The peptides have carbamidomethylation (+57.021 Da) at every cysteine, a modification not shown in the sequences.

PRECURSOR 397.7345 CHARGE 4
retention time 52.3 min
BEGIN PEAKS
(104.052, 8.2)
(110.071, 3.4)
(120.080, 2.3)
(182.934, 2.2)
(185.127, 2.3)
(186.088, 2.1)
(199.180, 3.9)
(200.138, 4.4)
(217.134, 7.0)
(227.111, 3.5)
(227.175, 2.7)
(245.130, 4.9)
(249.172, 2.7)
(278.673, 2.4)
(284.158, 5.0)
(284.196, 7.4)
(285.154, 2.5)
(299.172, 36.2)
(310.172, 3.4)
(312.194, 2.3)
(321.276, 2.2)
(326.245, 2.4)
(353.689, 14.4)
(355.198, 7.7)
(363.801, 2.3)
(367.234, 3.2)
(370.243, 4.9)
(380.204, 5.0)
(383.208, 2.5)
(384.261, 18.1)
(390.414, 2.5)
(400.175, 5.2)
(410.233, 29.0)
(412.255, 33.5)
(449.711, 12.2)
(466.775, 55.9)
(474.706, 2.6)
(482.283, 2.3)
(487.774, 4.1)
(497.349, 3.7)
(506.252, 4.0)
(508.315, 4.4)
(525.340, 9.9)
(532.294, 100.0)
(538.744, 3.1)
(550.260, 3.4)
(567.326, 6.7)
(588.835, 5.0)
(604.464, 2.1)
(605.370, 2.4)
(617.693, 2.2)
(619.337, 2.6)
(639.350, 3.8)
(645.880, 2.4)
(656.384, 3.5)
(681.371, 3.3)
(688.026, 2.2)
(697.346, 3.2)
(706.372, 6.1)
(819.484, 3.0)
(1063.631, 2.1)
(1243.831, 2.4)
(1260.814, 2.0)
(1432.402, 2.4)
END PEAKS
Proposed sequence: LANLLMLLSHVRHA 99%
Modifications: none | Formula: C71H122N22O17S | Calculated monoisotopic mass: 1586.9079 Da | Mass error: +0.6 ppm | Explained intensity: 75% | Cleavages seen: 11 of 13 | Observed mass: 1586.909 Da | Residues the ladder does not order: L1-A2, H13-A14
Fragment annotation: y9++ at 532.29 | y8++ at 466.78 | b3 at 299.17 | b4 at 412.26 | y7++ at 410.23 | a4 at 384.26 | y6++ at 353.69 | b5 at 525.34 | immonium M at 104.05 | y9+++ at 355.20 | internal LM-CO at 217.13 | y6 at 706.37 | y10++ at 588.84 | internal LM at 245.13 | b5-NH3 at 508.32 | internal LL-CO at 199.18 | b6-NH3 at 639.35 | y2 at 227.11 | b6 at 656.38 | y5++ at 310.17 | immonium H at 110.07 | internal LL at 227.18 | y5 at 619.34 | y3 at 383.21 | y4 at 482.28 | b2 at 185.13 | internal AN at 186.09

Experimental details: Conditions of this sample: run type: standard. Fragmentation = HCD. Material: synthetic peptides.